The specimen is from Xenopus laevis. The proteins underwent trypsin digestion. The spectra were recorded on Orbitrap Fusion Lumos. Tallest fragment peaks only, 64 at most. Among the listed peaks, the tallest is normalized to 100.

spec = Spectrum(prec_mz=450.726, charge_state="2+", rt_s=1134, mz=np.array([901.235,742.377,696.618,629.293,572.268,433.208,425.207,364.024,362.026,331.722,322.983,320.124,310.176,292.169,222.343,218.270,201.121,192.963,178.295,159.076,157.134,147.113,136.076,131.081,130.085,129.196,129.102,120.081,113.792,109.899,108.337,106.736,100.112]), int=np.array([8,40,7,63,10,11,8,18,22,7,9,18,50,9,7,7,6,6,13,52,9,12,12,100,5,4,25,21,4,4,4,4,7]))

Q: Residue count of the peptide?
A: 8 amino acid residues.

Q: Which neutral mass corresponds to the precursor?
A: Mass (neutral) 899.437 Da, computed as (m/z − 1.00728) × 2.

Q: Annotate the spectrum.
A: 147.113: y1, 310.176: y2, 425.207: y3, 572.268: y4, 629.293: y5, 742.377: y6, 159.076: b2, 129.102: y1-H2O, 130.085: y1-NH3, 131.081: a2, 320.124: internal GFD, 433.208: internal LGFD, 120.081: imm(F), 136.076: imm(Y)

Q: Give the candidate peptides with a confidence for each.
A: SALGFDYK
Confidence: confident

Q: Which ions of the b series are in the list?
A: b2.

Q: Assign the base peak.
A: The peak at m/z 131.081 is assigned to a2, which represents the first 2 residues (SA), charge 1+, minus CO.